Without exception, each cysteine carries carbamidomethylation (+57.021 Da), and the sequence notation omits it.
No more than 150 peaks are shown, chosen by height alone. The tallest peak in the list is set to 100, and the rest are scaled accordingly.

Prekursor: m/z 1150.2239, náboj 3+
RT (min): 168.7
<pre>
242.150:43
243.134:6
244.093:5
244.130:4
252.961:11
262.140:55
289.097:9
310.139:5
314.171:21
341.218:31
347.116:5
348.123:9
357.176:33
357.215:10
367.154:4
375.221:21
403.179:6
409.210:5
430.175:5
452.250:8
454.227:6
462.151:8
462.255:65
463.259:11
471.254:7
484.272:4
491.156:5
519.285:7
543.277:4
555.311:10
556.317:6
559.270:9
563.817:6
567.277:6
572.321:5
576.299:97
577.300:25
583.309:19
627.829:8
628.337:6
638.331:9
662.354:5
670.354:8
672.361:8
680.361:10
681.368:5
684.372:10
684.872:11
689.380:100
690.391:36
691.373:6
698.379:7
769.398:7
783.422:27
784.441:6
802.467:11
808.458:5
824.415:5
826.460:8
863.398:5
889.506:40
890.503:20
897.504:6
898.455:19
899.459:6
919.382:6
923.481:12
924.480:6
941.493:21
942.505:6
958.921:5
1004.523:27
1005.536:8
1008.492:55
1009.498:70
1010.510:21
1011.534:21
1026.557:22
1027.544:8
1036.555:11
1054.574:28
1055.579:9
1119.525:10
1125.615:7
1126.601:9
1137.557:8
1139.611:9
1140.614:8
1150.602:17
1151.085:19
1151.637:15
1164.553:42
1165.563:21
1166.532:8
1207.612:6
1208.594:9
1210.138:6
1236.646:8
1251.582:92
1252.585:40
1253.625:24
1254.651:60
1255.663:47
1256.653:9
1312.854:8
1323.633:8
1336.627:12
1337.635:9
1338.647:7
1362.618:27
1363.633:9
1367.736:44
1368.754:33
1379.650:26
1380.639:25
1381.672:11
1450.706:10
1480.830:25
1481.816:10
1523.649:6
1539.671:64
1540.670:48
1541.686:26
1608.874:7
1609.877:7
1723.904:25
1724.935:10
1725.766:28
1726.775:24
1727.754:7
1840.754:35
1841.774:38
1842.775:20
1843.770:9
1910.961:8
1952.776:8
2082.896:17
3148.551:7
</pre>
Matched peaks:
ion	m/z
y2	262.140
y3	375.221
y4	462.255
y5	576.299
y6	689.380
y7	802.467
y8	889.506
y9	1004.523
y10	1164.553
y11	1251.582
y12	1379.650
y13	1539.671
y14	1725.766
y15	1840.754
b3	357.215
b5	583.309
b7	783.422
b9	941.493
b9(2+)	471.254
b10	1054.574
b11	1125.615
b12	1254.651
b12(2+)	627.829
b13	1367.736
b13(2+)	684.372
b14	1480.830
b15	1608.874
b16	1723.904
y2-H2O	244.130
y5-NH3	559.270
y6-NH3	672.361
y7-H2O	784.441
y12-NH3	1362.618
b9-H2O	923.481
b10-H2O	1036.555
b10-NH3(2+)	519.285
b12-H2O	1236.646
a5	555.311
internal LQ	242.150
internal EI	243.134
internal QD	244.093
internal CQ	289.097
internal IAE	314.171
internal ILN	341.218
internal WC	347.116
internal LQD	357.176
internal EILQ	484.272
internal QSCD	491.156
y4 13C	463.259
a5 13C	556.317
y5 13C	577.300
b13(2+) 13C	684.872
y8 13C	890.503
b9-H2O 13C	924.480
b10 13C	1055.579
y10 13C	1165.563
y11 13C	1252.585
b12 13C	1255.663
y13 13C	1540.670
y13 13C2	1541.686
b15 13C	1609.877
y14 13C	1726.775
What it could be:
1. DIKPETVGTIAEILQDWCQSCDSILNSIDK | high, 99%
Calculated monoisotopic mass: 3447.6538 Da
Precursor mass error: -1.1 ppm
Matched intensity: 64%
Backbone bonds with an ion: 23 of 29
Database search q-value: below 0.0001
Protein: PCI domain-containing protein (NEMVEDRAFT_v1g244366, A7SCT7)
Location: 162-191
Taxon: Nematostella vectensis

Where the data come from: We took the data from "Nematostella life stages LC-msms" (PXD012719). Source species: Nematostella vectensis. Proteolysis was carried out with trypsin. How were the spectra acquired? On Q Exactive, using HCD.